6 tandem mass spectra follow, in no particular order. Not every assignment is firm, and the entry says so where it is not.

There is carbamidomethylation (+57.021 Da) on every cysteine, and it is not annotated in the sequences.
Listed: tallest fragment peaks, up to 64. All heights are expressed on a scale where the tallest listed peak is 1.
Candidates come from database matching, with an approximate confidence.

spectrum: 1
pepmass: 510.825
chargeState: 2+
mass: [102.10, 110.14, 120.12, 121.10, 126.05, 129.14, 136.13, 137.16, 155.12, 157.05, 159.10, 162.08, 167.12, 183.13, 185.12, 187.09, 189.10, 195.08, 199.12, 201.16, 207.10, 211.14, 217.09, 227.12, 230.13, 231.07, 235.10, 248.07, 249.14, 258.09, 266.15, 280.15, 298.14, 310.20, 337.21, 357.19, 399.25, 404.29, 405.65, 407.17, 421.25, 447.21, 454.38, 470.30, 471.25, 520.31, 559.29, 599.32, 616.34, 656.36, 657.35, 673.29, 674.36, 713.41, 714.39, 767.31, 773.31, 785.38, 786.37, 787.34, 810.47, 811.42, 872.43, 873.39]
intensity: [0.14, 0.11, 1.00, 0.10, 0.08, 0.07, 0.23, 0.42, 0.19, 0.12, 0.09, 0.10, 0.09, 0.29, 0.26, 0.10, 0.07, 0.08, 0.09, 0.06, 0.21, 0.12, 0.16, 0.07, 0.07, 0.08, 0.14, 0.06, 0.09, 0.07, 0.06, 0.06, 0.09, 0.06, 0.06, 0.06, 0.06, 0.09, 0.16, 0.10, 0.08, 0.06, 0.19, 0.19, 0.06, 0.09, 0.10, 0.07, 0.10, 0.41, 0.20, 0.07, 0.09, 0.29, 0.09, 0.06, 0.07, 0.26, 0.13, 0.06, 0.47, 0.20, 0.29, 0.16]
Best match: LPPPPDIK[Label:13C(6)15N(2)]K[Label:13C(6)15N(2)]
ID confidence: confident
Elemental formula: C36[13C]12H81N7[15N]4O12
Intensity explained: 28%
Taxon: Homo sapiens
Neutral mass: 1019.635 Da
Peak annotations:
- 155.12: y1
- 404.29: y3
- 616.34: y5
- 713.41: y6
- 357.19: y6 2+
- 810.47: y7
- 454.38: y8 2+
- 211.14: b2
- 137.16: y1-H2O
- 183.13: a2
- 280.15: a3
- 714.39: y6 13C
- 811.42: y7 13C

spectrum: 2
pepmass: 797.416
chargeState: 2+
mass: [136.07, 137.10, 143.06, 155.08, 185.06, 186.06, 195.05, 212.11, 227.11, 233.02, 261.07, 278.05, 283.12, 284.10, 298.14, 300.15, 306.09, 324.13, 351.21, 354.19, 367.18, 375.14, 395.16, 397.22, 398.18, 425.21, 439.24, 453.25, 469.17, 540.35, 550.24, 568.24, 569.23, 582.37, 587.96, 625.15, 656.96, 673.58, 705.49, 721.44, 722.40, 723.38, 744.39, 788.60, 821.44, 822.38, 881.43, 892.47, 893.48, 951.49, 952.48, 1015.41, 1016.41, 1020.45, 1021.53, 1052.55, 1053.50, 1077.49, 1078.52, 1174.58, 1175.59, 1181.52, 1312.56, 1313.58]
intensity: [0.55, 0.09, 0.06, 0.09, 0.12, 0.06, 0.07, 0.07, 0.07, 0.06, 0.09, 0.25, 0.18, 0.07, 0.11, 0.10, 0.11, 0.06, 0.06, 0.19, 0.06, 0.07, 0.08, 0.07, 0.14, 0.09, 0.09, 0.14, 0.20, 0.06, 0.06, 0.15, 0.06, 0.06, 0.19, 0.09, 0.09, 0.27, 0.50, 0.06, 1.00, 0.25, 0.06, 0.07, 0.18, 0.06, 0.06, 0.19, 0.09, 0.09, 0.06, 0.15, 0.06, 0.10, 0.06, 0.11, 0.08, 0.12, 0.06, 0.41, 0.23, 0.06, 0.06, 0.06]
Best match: AAYNPGQAVPWNAVK[Label:13C(6)15N(2)]
ID confidence: confident
Elemental formula: C67[13C]6H108N18[15N]2O20
Intensity explained: 50%
Taxon: Homo sapiens
Neutral mass: 1592.817 Da
Peak annotations:
- 155.08: y1
- 439.24: y4
- 722.40: y6
- 821.44: y7
- 892.47: y8
- 1020.45: y9
- 1077.49: y10
- 1174.58: y11
- 587.96: y11 2+
- 143.06: b2
- 306.09: b3
- 951.49: b10-H2O
- 278.05: a3
- 1312.56: a13
- 788.60: prec-H2O 2+
- 136.07: imm(Y)
- 723.38: y6 13C
- 822.38: y7 13C
- 893.48: y8 13C
- 1021.53: y9 13C
- 1078.52: y10 13C
- 1175.59: y11 13C

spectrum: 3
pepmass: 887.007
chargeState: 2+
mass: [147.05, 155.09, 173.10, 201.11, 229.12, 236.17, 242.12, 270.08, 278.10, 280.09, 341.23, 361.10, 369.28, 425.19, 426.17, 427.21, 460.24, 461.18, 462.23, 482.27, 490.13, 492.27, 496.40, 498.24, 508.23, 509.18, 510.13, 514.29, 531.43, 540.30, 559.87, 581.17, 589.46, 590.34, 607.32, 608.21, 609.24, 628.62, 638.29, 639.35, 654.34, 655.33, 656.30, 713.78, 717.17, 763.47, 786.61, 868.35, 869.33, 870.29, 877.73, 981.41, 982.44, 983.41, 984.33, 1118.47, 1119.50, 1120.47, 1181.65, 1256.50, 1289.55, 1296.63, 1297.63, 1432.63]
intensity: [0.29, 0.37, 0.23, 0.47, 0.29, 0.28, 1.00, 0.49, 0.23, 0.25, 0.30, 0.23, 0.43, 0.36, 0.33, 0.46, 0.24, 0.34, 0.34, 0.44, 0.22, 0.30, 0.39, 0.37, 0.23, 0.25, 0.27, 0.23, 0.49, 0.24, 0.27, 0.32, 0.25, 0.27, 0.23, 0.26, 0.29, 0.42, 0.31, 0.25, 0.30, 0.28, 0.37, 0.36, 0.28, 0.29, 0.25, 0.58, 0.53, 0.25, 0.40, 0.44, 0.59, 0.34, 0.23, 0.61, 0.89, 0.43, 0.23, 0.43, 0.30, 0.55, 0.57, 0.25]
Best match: IQVK[Label:13C(6)15N(2)]DSAQNSVIIVDK[Label:13C(6)15N(2)]
ID confidence: confident
Elemental formula: C64[13C]12H133N17[15N]4O26
Intensity explained: 24%
Taxon: Homo sapiens
Neutral mass: 1771.999 Da
Peak annotations:
- 155.09: y1
- 270.08: y2
- 369.28: y3
- 482.27: y4
- 1181.65: y11
- 1296.63: y12
- 1432.63: y13
- 717.17: y13 2+
- 242.12: b2
- 341.23: b3
- 540.30: b10 2+
- 763.47: y7-H2O
- 460.24: b4-NH3
- 877.73: prec-H2O 2+

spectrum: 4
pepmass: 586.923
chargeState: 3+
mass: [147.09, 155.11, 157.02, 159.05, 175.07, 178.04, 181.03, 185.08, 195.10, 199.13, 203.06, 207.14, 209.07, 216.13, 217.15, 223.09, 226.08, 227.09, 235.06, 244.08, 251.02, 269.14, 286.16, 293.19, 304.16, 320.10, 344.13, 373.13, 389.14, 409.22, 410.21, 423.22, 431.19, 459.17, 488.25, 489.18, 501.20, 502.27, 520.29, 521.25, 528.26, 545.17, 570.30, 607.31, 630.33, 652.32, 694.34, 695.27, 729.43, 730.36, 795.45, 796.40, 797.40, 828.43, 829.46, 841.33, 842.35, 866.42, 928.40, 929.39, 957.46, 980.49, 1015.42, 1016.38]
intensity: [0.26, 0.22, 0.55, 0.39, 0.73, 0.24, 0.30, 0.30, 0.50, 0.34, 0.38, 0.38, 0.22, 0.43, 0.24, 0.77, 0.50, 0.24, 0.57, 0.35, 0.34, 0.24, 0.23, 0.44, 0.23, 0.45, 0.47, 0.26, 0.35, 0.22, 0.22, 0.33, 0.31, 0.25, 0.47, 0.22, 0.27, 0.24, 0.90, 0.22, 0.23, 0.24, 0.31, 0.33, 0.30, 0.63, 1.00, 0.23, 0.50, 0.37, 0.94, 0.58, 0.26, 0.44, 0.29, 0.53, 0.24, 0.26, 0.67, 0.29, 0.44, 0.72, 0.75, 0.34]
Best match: ENYSSYSSFSSPHMK[Label:13C(6)15N(2)]
ID confidence: confident
Elemental formula: C70[13C]6H107N17[15N]2O27S
Intensity explained: 33%
Taxon: Homo sapiens
Neutral mass: 1757.747 Da
Peak annotations:
- 155.11: y1
- 286.16: y2
- 423.22: y3
- 520.29: y4
- 607.31: y5
- 694.34: y6
- 841.33: y7
- 928.40: y8
- 1015.42: y9
- 244.08: b2
- 269.14: y2-NH3
- 226.08: b2-H2O
- 389.14: b3-H2O
- 216.13: a2
- 304.16: y5 2+ or y8-H2O 3+
- 521.25: y4 13C
- 695.27: y6 13C
- 842.35: y7 13C
- 929.39: y8 13C
- 1016.38: y9 13C

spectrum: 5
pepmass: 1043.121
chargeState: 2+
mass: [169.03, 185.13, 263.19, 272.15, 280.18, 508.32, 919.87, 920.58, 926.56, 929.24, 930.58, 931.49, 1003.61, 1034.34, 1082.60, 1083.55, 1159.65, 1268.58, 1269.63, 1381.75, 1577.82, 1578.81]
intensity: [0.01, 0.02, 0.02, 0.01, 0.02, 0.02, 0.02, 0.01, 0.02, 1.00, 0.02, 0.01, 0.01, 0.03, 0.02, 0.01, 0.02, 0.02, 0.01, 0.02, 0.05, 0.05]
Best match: no confident match
Neutral mass: 2084.227 Da

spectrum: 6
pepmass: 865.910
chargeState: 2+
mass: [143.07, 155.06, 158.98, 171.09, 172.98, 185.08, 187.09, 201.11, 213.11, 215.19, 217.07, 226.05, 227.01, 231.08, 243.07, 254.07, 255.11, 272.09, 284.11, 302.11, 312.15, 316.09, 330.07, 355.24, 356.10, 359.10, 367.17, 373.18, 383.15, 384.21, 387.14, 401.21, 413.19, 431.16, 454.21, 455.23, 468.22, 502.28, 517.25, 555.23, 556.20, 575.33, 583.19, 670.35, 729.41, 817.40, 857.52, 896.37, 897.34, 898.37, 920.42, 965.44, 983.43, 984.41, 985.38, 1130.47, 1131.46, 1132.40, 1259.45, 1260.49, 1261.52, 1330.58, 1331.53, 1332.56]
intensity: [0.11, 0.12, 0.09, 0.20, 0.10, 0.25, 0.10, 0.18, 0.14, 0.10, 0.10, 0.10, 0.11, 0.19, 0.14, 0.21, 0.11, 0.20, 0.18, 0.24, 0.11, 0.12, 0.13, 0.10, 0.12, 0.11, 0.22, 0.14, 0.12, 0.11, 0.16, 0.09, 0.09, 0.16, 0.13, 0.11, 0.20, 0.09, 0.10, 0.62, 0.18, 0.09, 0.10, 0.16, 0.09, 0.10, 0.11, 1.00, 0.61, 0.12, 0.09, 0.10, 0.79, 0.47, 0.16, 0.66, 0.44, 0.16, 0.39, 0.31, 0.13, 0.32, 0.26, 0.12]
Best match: VATEAEFSPEDSPSVR[Label:13C(6)15N(4)]
ID confidence: confident
Elemental formula: C67[13C]6H113N15[15N]4O29
Intensity explained: 64%
Taxon: Homo sapiens
Neutral mass: 1729.805 Da
Peak annotations:
- 185.08: y1
- 284.11: y2
- 468.22: y4
- 555.23: y5
- 670.35: y6
- 896.37: y8
- 983.43: y9
- 1130.47: y10
- 1259.45: y11
- 1330.58: y12
- 171.09: b2
- 272.09: b3
- 401.21: b4
- 965.44: y9-H2O
- 254.07: b3-H2O
- 383.15: b4-H2O
- 454.21: b5-H2O
- 583.19: b6-H2O
- 817.40: b8-H2O
- 143.07: a2
- 373.18: a4
- 556.20: y5 13C
- 897.34: y8 13C
- 984.41: y9 13C
- 1131.46: y10 13C
- 1260.49: y11 13C
- 1331.53: y12 13C

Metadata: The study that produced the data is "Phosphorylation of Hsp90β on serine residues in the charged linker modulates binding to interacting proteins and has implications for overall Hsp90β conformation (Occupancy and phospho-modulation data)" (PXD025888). Sample from Homo sapiens. Data were collected on Orbitrap Fusion. Fragment tolerance: 0.5 m/z.